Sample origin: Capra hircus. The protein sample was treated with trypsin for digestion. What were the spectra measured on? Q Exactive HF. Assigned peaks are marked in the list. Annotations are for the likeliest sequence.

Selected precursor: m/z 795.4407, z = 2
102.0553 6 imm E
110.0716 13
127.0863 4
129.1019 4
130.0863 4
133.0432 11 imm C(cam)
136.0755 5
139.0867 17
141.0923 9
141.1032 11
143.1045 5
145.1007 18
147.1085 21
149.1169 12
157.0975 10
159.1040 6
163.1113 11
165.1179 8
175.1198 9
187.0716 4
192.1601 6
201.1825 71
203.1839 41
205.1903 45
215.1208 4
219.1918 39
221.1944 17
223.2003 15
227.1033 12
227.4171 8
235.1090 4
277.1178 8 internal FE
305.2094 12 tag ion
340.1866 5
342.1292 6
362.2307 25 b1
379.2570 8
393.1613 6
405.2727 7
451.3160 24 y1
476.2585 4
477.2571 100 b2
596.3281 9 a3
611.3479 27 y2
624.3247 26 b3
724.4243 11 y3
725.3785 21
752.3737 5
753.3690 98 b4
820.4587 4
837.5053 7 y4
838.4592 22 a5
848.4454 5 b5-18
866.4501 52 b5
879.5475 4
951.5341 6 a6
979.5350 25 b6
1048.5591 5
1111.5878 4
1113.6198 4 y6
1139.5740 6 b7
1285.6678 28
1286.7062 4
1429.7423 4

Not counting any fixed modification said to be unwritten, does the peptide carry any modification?
Yes, this peptide carries an iTRAQ 8-plex tag on the N-terminus, carbamidomethylation on C7 and an iTRAQ 8-plex tag on K8.

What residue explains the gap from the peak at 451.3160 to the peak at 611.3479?
Observed difference: 160.0319. Matching residue: cysteine (C) with carbamidomethylation. Residue mass: 160.0306.

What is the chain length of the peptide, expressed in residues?
8 residues long.

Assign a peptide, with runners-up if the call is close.
[iTRAQ8plex]-GDFELLC[Carbamidomethyl]K[iTRAQ8plex]
Assignment confidence: very strong

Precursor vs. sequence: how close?
Using the theoretical m/z of 795.4445, one obtains an error of -4.8 ppm.

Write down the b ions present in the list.
b1, b2, b3, b4, b5, b6 and b7.